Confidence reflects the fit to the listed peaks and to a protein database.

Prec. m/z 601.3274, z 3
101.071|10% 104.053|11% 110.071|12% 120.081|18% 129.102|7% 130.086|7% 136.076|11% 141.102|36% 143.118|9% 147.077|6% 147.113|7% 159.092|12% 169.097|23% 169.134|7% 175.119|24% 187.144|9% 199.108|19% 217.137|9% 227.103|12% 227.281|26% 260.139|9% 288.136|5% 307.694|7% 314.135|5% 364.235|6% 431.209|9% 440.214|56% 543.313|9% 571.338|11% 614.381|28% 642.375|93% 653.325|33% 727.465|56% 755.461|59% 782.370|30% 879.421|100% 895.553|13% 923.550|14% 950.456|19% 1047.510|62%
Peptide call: LRGLMAIPAPESEYVR (99%)
Mods: none; Molecular formula: C80H132N22O23S; Monoisotopic mass: 1800.9556 Da; Error: +2.6 ppm; Intensity explained: 81%; Cleavages seen: 8 of 15; Order taken from the database: L1-M5, S12-V15
Peak labels:
101.071|10%(none) 104.053|11%(imm(M)) 110.071|12%(none) 120.081|18%(none) 129.102|7%(none) 130.086|7%(none) 136.076|11%(imm(Y)) 141.102|36%(int. PA-CO) 143.118|9%(none) 147.077|6%(none) 147.113|7%(none) 159.092|12%(none) 169.097|23%(int. PA) 169.134|7%(none) 175.119|24%(y1) 187.144|9%(none) 199.108|19%(int. PE-CO) 217.137|9%(none) 227.103|12%(int. PE) 227.281|26%(none) 260.139|9%(none) 288.136|5%(none) 307.694|7%(none) 314.135|5%(int. PES) 364.235|6%(none) 431.209|9%(y7-H2O++) 440.214|56%(y7++) 543.313|9%(none) 571.338|11%(b5) 614.381|28%(a6) 642.375|93%(b6) 653.325|33%(y5) 727.465|56%(a7) 755.461|59%(b7) 782.370|30%(y6) 879.421|100%(y7) 895.553|13%(a9) 923.550|14%(b9) 950.456|19%(y8) 1047.510|62%(y9)

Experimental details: Cleavage enzyme: trypsin. Precursors were fragmented using HCD.